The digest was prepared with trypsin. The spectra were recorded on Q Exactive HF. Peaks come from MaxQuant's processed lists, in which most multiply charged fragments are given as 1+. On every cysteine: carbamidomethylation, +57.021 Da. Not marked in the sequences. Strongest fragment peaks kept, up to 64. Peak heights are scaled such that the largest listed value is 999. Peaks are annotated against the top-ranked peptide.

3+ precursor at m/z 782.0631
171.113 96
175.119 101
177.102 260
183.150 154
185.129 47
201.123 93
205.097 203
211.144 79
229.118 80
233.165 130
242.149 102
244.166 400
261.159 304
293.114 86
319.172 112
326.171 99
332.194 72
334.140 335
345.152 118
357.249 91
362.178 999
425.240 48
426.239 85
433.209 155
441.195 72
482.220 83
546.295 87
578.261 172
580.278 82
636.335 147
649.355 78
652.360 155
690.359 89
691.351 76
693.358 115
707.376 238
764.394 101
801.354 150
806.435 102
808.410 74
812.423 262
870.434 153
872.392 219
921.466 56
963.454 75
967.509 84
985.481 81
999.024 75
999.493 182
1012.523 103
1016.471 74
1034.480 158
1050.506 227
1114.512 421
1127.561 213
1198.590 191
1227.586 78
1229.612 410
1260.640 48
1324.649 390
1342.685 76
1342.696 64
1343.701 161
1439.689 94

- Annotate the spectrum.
  636.335 [y5+] | 707.376 [y6+] | 870.434 [y7+] | 999.493 [y8+] | 1114.512 [y9+] | 1227.586 [y10+] | 1324.649 [y11+] | 1439.689 [y12+] | 205.097 [b2+] | 334.140 [b3+] | 433.209 [b4+] | 546.295 [b5+] | 693.358 [b6+] | 806.435 [b7+] | 690.359 [y6-NH3+] | 1050.506 [y9-CH4SO+] | 1260.640 [y11-CH4SO+] | 177.102 [a2+] | 326.171 [internal DPI] | 425.240 [internal LVDP] | 441.195 [internal DPID]

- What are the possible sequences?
    GFEVLFLVDPIDEYAM(ox)TQLK - confident

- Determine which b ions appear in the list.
  b2, b3, b4, b5, b6 and b7.